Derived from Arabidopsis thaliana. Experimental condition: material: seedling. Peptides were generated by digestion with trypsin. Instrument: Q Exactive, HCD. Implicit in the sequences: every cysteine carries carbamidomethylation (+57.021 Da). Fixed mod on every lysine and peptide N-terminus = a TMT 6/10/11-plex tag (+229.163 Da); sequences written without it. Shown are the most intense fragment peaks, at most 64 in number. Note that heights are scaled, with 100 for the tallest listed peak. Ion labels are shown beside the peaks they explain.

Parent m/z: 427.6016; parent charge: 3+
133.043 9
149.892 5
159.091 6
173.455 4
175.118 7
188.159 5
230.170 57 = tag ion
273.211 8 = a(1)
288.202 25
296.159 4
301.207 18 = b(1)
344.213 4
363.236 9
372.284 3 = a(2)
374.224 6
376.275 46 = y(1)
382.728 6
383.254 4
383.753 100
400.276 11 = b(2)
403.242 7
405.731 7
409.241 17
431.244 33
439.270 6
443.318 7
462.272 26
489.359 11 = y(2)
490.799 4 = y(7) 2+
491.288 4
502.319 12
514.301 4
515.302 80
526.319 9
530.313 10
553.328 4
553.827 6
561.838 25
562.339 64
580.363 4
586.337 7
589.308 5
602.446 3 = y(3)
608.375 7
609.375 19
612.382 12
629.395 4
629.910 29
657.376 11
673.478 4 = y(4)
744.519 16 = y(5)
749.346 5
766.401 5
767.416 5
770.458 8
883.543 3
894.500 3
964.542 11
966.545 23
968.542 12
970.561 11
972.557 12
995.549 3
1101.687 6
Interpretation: AVDAALIK + a sodium ion in place of a proton (+21.982 Da) (site open)
Estimated probability: 0.40
Neutral mass: 1279.783 Da